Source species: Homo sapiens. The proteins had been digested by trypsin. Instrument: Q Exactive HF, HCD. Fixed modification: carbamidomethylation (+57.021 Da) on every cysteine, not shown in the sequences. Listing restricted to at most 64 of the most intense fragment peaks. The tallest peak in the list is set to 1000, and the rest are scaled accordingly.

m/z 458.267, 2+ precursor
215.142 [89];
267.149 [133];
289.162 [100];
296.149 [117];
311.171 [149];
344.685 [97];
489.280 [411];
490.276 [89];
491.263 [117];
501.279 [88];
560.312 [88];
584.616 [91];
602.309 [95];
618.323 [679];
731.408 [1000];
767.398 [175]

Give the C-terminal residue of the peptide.
That is arginine (R).

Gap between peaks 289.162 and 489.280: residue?
The separation is 200.118, consistent with lysine (K) with lactylation at residue mass 200.116.

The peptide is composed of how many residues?
7 residues in total.

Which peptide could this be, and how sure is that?
ALLEK(+72.02)NR (0.90)

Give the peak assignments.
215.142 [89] [none];
267.149 [133] [none];
289.162 [100] [y2];
296.149 [117] [none];
311.171 [149] [none];
344.685 [97] [none];
489.280 [411] [y3];
490.276 [89] [none];
491.263 [117] [none];
501.279 [88] [none];
560.312 [88] [none];
584.616 [91] [none];
602.309 [95] [none];
618.323 [679] [y4];
731.408 [1000] [y5];
767.398 [175] [none]

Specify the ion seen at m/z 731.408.
That peak, m/z 731.408, is y5: the last 5 residues (LEKNR), charge 1+.